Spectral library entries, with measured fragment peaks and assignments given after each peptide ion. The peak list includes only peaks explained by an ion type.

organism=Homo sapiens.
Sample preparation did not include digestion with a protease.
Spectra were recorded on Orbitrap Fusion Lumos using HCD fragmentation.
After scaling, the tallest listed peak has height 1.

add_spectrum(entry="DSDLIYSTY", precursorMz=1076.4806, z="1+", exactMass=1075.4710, masses=np.array([136.076,182.081,201.123,203.066,229.118,249.159,251.102,265.118,277.155,283.128,316.150,318.093,342.202,403.183,413.168,431.177,516.269,544.261]), heights=np.array([0.10,0.04,0.05,0.08,0.08,0.08,0.05,0.11,0.04,0.12,0.11,1.00,0.04,0.22,0.05,0.77,0.06,0.13]), ion=["Imm-Y","y1","internal-DL-CO","b2","internal-DL","internal-IY-CO","internal-YS","y2-H2O","internal-IY","y2","internal-SDL","b3","internal-DLI","a4","b4-H2O","b4","a5","b5"])
Match confidence: 0.99

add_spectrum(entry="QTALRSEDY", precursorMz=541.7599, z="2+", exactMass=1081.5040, masses=np.array([136.076,182.081,297.108,442.217,451.223,532.752,669.284,769.385,782.369,853.405,884.412,954.456]), heights=np.array([0.22,0.26,0.14,0.22,0.12,1.00,0.17,0.19,0.14,0.50,0.49,0.16]), ion=["Imm-Y","y1","y2","b8-H2O++","b8++","precursor-H2O++","y5","b7-NH3","y6","y7","b8-NH3","y8"])
Match confidence: 0.99

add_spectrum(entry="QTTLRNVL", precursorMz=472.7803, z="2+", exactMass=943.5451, masses=np.array([132.102,202.119,212.103,213.087,230.114,348.693,349.189,398.227,407.233,463.775,501.315,583.320,614.399,697.364,714.390,715.447,796.432,816.495]), heights=np.array([0.14,0.05,0.10,0.05,0.04,0.12,0.05,0.13,0.11,1.00,0.17,0.12,0.18,0.50,0.06,0.62,0.19,0.18]), ion=["y1","a2","b2-H2O","b2-NH3","b2","b6-H2O++","b6-NH3++","b7-H2O++","b7++","precursor-H2O++","y4","b5-NH3","y5","b6-NH3","b6","y6","b7-NH3","y7"])
Match confidence: 0.99

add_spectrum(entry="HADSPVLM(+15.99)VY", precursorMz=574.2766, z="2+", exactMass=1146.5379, masses=np.array([110.071,136.076,182.081,209.103,219.116,247.111,254.611,261.127,281.150,304.145,324.130,360.195,360.687,411.161,428.185,434.205,542.276,579.289,607.284,692.373,702.358,720.368,803.405,849.392,867.403,966.472]), heights=np.array([0.08,0.27,0.25,0.10,0.15,0.09,0.04,0.15,0.23,0.04,0.04,0.05,0.35,0.10,0.08,0.21,0.10,0.10,0.88,0.09,0.06,1.00,0.18,0.06,0.72,0.09]), ion=["Imm-H","Imm-Y","y1","b2","internal-M(+15.99)V-CO","internal-M(+15.99)V","b5++","internal-LM(+15.99)","y2","b6++","b3","internal-VLM(+15.99)","b7++","b4","y3","b8++","precursor-CH4SO++","a6","b6","a7","b7-H2O","b7","b8-CH4SO","b8-H2O","b8","b9"])
Match confidence: 0.99

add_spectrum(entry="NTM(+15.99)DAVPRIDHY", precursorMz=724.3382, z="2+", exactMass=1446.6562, masses=np.array([110.071,136.076,188.103,216.098,319.140,584.791,616.792,783.376,800.406,899.475,970.504,1085.537]), heights=np.array([0.20,0.23,0.19,0.17,0.23,0.14,0.25,0.19,1.00,0.25,0.41,0.36]), ion=["Imm-H","Imm-Y","a2","b2","y2","y10-CH4SO++","y10++","y6-NH3","y6","y7","y8","y9"])
Match confidence: 0.99